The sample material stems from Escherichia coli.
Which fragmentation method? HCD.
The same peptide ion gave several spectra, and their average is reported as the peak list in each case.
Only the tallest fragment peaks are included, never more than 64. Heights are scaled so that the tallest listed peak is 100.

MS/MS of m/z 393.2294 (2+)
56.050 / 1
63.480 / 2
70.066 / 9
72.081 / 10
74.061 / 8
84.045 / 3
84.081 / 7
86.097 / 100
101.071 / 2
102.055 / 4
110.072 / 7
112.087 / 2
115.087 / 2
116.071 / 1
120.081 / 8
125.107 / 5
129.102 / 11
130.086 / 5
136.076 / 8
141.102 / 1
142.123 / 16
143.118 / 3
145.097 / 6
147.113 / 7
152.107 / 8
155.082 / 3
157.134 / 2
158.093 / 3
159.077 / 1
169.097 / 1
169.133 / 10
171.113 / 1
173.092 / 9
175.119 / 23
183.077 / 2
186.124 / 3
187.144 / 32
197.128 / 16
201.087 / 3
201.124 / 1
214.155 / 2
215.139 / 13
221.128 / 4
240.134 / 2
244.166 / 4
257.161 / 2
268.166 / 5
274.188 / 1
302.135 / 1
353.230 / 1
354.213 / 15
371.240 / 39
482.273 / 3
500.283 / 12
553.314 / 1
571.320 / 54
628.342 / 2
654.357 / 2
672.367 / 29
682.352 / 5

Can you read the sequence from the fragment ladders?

From precursor m/z 393.2294 and charge 2+, the neutral mass comes to 784.444 Da.

y ions, from the C-terminus, starting at water plus a proton (19.018):
y1 175.119: +156.101 = R
y2 274.188: +99.069 = V
y3 371.240: +97.052 = P
y4 500.283: +129.043 = E
y5 571.320: +71.037 = A
y6 672.367: +101.047 = T
Between the last y ion and the whole peptide (MH+): 113.08 = L/I

The matching peptide is LTAEPVR; 784.444 Da is its calculated mass. Telling L from I takes more than these masses.

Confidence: high
Fragment assignments: 70.07 = imm(P), 72.08 = imm(V), 74.06 = imm(T), 84.05 = imm(E-H2O), 86.10 = imm(L/I), 102.06 = imm(E), 112.09 = imm(R-NH3), 145.10 = TA-CO internal, 155.08 = TA-H2O internal, 158.09 = y1-NH3, 173.09 = TA internal, 175.12 = y1, 183.08 = AE-H2O internal, 187.14 = a2, 197.13 = b2-H2O, 201.09 = AE internal, 215.14 = b2, 257.16 = y2-NH3, 268.17 = b3-H2O, 274.19 = y2, 302.14 = TAE internal, 353.23 = y3-H2O, 354.21 = y3-NH3, 371.24 = y3, 482.27 = y4-H2O, 500.28 = y4, 553.31 = y5-H2O, 571.32 = y5, 654.36 = y6-H2O, 672.37 = y6